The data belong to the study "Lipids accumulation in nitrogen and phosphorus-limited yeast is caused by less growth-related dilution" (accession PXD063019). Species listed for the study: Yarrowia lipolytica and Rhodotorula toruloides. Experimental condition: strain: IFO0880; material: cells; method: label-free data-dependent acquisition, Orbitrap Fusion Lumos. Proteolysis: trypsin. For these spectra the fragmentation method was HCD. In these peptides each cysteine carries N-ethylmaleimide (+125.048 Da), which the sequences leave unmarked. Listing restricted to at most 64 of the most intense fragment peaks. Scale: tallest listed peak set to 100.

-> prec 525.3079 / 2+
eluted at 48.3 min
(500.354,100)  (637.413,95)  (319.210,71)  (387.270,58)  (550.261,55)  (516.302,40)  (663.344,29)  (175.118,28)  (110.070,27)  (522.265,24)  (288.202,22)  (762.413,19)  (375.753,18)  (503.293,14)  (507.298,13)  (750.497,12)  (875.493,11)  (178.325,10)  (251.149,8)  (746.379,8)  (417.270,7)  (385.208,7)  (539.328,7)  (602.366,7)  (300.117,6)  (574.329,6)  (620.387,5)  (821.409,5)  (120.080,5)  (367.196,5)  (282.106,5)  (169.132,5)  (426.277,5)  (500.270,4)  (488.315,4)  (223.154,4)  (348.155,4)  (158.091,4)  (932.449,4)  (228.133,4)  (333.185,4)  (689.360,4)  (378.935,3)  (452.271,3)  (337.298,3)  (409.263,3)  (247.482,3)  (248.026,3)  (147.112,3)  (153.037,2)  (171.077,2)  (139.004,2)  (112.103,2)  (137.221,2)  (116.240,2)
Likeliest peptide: HSPDLLVIR
P(correct): 85%
Other possibilities: -
PTMs: none
Calculated monoisotopic mass: 1048.6029 Da
Matched intensity: 53%
Order not shown by the fragments: H1-L5
Assignments:
110.070	imm(H)
158.091	y1-NH3
175.118	y1
282.106	internal-SPD-H2O
288.202	y2
300.117	internal-SPD
387.270	y3
500.354	y4
516.302	parent-H2O^2+
522.265	a5
550.261	b5
663.344	b6
762.413	b7
875.493	b8